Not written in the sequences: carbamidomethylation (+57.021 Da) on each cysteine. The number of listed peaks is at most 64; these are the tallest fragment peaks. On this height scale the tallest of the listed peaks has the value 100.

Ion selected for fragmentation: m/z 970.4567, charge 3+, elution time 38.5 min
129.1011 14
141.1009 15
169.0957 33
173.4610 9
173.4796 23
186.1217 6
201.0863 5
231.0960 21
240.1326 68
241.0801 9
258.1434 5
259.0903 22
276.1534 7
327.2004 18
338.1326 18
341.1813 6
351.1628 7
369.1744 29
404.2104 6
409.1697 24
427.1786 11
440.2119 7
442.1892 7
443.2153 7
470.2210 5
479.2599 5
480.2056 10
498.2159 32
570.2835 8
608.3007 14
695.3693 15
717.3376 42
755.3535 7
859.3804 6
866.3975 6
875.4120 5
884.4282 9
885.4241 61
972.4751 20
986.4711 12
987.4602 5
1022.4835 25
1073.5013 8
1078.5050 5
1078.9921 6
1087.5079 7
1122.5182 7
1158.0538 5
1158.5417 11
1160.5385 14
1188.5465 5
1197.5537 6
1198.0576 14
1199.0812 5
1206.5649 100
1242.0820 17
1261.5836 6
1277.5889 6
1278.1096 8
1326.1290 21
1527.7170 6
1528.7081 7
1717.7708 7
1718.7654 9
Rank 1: EEPAAPAAEPTKPTEETSSTPAPSEQKE (very high)
PTMs: none; Molecular formula: C122H193N31O51; Explained intensity: 77%; Protein: MARCKS-related-like protein (ROHU_036865, A0A498LYF0); Organism: Labeo rohita
Peaks accounted for:
276.1534,y2
404.2104,y3
717.3376,y6
885.4241,y8
443.2153,y8++
986.4711,y9
1073.5013,y10
1160.5385,y11
1261.5836,y12
1717.7708,y16
859.3804,y16++
1022.4835,y19++
1122.5182,y21++
1206.5649,y23++
1242.0820,y24++
1326.1290,y26++
259.0903,b2
427.1786,b4
498.2159,b5
875.4120,b17++
258.1434,y2-H2O
1197.5537,y23-H2O++
1198.0576,y23-NH3++
241.0801,b2-H2O
338.1326,b3-H2O
409.1697,b4-H2O
480.2056,b5-H2O
231.0960,a2
470.2210,a5
141.1009,PA-CO internal
169.0957,PA internal
201.0863,AE internal
240.1326,PAA internal
327.2004,PTK internal
369.1744,EPAA internal
442.1892,PSEQ internal
479.2599,PAAPAA internal
570.2835,PSEQK internal
1718.7654,y16 isotope

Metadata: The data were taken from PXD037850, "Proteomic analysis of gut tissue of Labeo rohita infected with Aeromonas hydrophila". The specimen is from Labeo rohita. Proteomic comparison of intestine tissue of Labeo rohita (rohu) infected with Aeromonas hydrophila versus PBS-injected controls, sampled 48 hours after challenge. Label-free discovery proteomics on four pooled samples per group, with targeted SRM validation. Experimental condition: material: intestine tissue; treatment: vehicle (PBS injection); time: 48 hours post infection. For digestion, trypsin was used. The fragmentation method was HCD, and the measurements were made on Orbitrap Fusion.